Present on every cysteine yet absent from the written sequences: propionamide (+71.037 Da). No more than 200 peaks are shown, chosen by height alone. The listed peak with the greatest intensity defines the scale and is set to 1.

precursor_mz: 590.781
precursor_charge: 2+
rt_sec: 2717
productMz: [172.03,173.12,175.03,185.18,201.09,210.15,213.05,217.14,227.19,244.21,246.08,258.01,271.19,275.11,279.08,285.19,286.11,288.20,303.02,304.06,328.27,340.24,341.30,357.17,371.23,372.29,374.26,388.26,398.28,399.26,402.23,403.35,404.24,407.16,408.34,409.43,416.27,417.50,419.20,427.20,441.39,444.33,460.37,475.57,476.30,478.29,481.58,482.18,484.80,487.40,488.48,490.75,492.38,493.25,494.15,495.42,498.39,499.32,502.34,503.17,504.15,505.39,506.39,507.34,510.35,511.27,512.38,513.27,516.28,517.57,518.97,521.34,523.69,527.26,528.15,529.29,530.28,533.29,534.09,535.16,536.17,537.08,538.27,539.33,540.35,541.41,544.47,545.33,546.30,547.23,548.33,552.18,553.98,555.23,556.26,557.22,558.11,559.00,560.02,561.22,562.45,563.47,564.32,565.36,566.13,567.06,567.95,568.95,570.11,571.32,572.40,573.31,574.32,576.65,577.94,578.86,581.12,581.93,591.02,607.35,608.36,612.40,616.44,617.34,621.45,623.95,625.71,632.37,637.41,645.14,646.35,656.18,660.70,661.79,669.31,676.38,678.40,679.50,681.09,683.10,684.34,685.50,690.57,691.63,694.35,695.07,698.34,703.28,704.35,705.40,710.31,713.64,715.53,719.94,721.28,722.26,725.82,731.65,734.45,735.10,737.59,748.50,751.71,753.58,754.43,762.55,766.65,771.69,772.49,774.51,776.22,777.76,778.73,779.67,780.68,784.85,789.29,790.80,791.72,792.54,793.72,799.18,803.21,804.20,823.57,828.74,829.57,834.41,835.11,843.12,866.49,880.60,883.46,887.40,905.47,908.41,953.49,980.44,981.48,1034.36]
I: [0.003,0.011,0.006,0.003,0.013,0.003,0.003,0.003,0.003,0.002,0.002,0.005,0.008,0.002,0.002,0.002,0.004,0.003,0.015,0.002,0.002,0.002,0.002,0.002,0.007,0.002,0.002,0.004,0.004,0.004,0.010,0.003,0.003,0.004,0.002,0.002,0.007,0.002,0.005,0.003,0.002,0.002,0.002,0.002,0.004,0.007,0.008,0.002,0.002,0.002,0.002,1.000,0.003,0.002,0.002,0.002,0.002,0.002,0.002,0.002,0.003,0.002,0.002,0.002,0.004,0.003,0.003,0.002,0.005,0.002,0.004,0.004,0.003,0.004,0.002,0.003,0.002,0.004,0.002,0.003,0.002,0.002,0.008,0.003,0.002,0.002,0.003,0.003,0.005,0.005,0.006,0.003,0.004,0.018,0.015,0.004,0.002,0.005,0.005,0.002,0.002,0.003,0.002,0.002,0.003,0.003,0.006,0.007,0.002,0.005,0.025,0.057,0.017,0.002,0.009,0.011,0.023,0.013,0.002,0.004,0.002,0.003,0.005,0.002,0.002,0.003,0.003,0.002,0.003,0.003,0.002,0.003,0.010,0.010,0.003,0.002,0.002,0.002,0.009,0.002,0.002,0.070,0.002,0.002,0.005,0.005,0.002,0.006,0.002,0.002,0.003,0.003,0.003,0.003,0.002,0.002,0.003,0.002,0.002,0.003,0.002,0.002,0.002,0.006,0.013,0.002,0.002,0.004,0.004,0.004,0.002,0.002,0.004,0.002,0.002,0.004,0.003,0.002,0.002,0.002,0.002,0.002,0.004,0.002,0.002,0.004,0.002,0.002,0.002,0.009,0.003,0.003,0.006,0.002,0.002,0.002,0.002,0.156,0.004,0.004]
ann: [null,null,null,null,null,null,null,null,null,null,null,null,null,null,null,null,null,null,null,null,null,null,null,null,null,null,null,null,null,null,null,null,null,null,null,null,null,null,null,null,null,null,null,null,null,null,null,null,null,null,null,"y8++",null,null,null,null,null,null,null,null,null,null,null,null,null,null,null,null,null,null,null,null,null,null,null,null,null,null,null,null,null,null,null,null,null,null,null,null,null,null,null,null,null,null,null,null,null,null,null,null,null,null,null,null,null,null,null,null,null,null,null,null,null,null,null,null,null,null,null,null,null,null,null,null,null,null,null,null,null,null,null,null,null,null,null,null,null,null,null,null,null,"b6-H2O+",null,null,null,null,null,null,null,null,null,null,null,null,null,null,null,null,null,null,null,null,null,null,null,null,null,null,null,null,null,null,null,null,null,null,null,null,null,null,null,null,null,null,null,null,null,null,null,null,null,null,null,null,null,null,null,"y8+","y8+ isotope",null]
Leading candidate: SLPEFEAMEK (confidence 90%)
Chemical formula: C52H81N11O18S | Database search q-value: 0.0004

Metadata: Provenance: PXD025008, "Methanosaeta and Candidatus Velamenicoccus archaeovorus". Experimental condition: run type: fraction series; organism: Methanosaeta and Candidatus Velamenicoccus archaeovorus (enrichment culture); material: cells; medium: methanogenic medium with limonene as carbon source; extract: 10 000 S pellet (10kS cells); fraction: gel slice 04. Enzyme: trypsin. The spectra come from LTQ Orbitrap Velos, and fragmentation was by CID. Expect fragment mass errors of up to 0.5 m/z.